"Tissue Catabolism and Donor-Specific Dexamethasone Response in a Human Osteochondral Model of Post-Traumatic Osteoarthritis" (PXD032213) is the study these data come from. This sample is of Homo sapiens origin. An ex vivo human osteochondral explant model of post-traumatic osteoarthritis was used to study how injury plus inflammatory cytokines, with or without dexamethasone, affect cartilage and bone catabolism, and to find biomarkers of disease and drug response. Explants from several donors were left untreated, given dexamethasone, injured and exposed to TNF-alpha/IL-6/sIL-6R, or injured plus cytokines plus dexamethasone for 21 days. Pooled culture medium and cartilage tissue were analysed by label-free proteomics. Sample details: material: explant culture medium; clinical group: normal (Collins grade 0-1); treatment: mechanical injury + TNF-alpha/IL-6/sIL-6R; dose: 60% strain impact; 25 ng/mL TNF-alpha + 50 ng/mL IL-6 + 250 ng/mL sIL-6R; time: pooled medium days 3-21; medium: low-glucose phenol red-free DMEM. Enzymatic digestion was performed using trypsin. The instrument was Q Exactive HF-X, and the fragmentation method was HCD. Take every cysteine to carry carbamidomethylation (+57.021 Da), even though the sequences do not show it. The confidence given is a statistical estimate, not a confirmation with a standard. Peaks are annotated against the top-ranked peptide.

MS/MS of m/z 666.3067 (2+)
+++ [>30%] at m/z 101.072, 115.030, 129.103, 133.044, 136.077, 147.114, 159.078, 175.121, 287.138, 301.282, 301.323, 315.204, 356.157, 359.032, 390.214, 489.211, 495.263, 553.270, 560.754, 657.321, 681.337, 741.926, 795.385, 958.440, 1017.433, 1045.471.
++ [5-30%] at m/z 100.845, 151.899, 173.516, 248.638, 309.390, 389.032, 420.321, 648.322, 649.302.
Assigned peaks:
mz,ion
175.121,y1 +R
390.214,y3 +SQ
553.270,y4 +Y
681.337,y5 +Q
795.385,y6 +N
958.440,y7 +Y
1045.471,y8 +S
159.078,b2 +TG
287.138,b3 +Q
356.157,b4-18
101.072,imm. Q
136.077,imm. Y
Rank 1: TGQSYNQYSQR
Certainty: 0.99
Precursor mass error: +6.5 ppm | Matched intensity: 41% | Observed mass: 1330.599 Da | Order taken from the database: T1-G2, S9-Q10